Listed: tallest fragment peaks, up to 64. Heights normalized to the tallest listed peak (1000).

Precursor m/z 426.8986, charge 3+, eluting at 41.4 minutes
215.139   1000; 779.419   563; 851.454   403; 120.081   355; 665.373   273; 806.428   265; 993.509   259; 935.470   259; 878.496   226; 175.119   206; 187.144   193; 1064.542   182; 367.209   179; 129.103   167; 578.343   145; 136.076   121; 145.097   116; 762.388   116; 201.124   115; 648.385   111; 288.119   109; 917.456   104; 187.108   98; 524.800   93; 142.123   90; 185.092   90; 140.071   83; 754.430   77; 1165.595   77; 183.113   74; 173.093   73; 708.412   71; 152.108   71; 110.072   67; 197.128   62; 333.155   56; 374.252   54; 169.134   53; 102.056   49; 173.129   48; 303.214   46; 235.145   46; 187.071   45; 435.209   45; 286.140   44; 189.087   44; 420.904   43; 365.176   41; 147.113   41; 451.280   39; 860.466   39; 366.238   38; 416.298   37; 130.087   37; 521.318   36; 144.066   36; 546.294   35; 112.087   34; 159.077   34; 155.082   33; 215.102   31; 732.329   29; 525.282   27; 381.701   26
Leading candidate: LTADVNSGFAKR (prob. 99%)
Modified residues: none; Precursor error: +0.9 ppm; Matched intensity: 59%; Bond coverage: 11 of 11; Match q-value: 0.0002; Protein: Kinesin-like protein KIF18A (KIF18A, Q8NI77)
Fragment assignments:
112.087  imm. R-NH3
120.081  imm. F
145.097  int TA-CO
152.108  y2^2
155.082  int TA-H2O
159.077  int AD-CO
173.093  int TA
175.119  y1
187.071  int AD
187.108  int DV-CO
187.144  a2
197.128  b2-H2O
215.102  int DV
215.139  b2
286.140  int ADV
288.119  int TAD
303.214  y2
374.252  y3
381.701  y7-NH3^2
521.318  y4
578.343  y5
665.373  y6
762.388  y7-NH3
779.419  y7
860.466  y8-H2O
878.496  y8
993.509  y9
1064.542  y10
1165.595  y11

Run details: The sample was sourced from Homo sapiens. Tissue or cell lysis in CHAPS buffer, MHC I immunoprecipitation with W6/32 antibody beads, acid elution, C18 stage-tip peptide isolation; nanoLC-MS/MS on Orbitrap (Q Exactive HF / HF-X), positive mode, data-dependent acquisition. Recorded for this sample: extract: MHC class I immunoprecipitated peptides. No protease step here; the peptides were measured undigested.